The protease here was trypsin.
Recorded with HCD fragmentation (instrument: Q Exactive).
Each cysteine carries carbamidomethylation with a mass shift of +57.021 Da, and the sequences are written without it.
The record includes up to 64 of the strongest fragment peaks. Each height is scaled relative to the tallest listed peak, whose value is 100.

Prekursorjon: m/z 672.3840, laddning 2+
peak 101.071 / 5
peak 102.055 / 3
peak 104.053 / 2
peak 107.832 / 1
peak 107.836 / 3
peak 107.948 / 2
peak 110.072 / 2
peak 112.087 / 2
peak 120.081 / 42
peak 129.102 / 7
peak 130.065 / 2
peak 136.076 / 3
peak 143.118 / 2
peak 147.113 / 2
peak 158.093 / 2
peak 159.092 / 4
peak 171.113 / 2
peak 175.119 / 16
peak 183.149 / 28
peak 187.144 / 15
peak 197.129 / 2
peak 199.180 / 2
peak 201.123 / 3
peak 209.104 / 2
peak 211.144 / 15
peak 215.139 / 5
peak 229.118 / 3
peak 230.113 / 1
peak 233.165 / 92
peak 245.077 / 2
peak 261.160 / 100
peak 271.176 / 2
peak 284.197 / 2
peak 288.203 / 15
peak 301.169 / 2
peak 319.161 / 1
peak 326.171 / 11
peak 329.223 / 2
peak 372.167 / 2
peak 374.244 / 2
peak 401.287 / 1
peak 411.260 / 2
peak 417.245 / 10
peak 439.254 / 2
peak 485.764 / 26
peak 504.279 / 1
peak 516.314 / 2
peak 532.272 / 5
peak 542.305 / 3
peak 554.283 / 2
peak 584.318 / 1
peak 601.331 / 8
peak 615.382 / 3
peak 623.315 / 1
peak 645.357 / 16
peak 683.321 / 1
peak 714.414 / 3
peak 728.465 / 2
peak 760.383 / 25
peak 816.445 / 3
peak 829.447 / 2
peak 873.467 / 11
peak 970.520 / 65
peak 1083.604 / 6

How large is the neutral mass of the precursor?
Applying (m/z − 1.00728) × 2 yields 1342.753 Da.

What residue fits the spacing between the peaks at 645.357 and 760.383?
Spacing 115.026 -> aspartate (D), residue mass 115.027.

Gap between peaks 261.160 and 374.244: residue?
They sit 113.084 apart, and that matches leucine or isoleucine (L/I) (residue mass 113.084).

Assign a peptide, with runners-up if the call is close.
LFIPLDIDEIR
Confidence: 99%
Alternative assignments: none close

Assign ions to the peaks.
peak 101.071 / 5 none
peak 102.055 / 3 E immonium
peak 104.053 / 2 none
peak 107.832 / 1 none
peak 107.836 / 3 none
peak 107.948 / 2 none
peak 110.072 / 2 none
peak 112.087 / 2 R-NH3 immonium
peak 120.081 / 42 F immonium
peak 129.102 / 7 none
peak 130.065 / 2 none
peak 136.076 / 3 none
peak 143.118 / 2 none
peak 147.113 / 2 none
peak 158.093 / 2 y1-NH3
peak 159.092 / 4 none
peak 171.113 / 2 none
peak 175.119 / 16 y1
peak 183.149 / 28 internal-IP-CO
peak 187.144 / 15 none
peak 197.129 / 2 none
peak 199.180 / 2 none
peak 201.123 / 3 internal-LD-CO
peak 209.104 / 2 none
peak 211.144 / 15 internal-IP
peak 215.139 / 5 none
peak 229.118 / 3 internal-LD
peak 230.113 / 1 none
peak 233.165 / 92 a2
peak 245.077 / 2 internal-DE
peak 261.160 / 100 b2
peak 271.176 / 2 y2-NH3
peak 284.197 / 2 none
peak 288.203 / 15 y2
peak 301.169 / 2 none
peak 319.161 / 1 none
peak 326.171 / 11 internal-PLD
peak 329.223 / 2 none
peak 372.167 / 2 none
peak 374.244 / 2 b3
peak 401.287 / 1 none
peak 411.260 / 2 none
peak 417.245 / 10 y3
peak 439.254 / 2 internal-IPLD
peak 485.764 / 26 y8^2
peak 504.279 / 1 none
peak 516.314 / 2 none
peak 532.272 / 5 y4
peak 542.305 / 3 y9^2
peak 554.283 / 2 internal-PLDID
peak 584.318 / 1 none
peak 601.331 / 8 none
peak 615.382 / 3 none
peak 623.315 / 1 none
peak 645.357 / 16 y5
peak 683.321 / 1 internal-PLDIDE
peak 714.414 / 3 none
peak 728.465 / 2 none
peak 760.383 / 25 y6
peak 816.445 / 3 none
peak 829.447 / 2 none
peak 873.467 / 11 y7
peak 970.520 / 65 y8
peak 1083.604 / 6 y9

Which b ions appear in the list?
b2 and b3.

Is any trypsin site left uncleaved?
No site was missed.